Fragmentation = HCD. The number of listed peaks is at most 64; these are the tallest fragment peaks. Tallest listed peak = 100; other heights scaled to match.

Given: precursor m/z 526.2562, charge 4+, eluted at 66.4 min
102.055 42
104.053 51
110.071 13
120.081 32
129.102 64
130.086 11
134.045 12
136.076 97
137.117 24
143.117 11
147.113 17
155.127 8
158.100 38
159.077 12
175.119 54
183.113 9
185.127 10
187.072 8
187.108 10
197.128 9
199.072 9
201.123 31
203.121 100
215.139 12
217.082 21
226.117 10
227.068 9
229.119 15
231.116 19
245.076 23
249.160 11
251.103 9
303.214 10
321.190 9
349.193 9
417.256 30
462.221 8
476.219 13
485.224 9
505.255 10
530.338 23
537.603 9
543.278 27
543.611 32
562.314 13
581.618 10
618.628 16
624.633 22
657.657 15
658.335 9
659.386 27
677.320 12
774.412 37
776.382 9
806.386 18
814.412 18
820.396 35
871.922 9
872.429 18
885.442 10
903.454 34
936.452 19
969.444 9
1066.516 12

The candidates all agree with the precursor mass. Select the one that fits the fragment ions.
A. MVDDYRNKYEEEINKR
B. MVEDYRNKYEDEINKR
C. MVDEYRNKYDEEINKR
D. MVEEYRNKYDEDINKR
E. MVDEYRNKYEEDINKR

B, peptide MVEDYRNKYEDEINKR. Tally of matched b and y ions: 9 for A, 16 for B, 13 for C, 11 for D and 13 for E.

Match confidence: very high
Peaks accounted for:
| m/z | ion |
|---|---|
| 175.119 | y1 |
| 303.214 | y2 |
| 417.256 | y3 |
| 530.338 | y4 |
| 659.386 | y5 |
| 774.412 | y6 |
| 903.454 | y7 |
| 1066.516 | y8 |
| 814.412 | y12^2 |
| 543.278 | y12^3 |
| 871.922 | y13^2 |
| 581.618 | y13^3 |
| 936.452 | y14^2 |
| 624.633 | y14^3 |
| 657.657 | y15^3 |
| 231.116 | b2 |
| 321.190 | y5-18^2 |
| 885.442 | y7-18 |
| 203.121 | a2 |
| 201.123 | int VE-28 |
| 217.082 | int ED-28 |
| 227.068 | int ED-18 |
| 229.119 | int VE |
| 245.076 | int ED |
| 562.314 | int YRNK |
| 102.055 | immonium E |
| 104.053 | immonium M |
| 136.076 | immonium Y |
| 543.611 | y12^3+i |
| 872.429 | y13^2+i |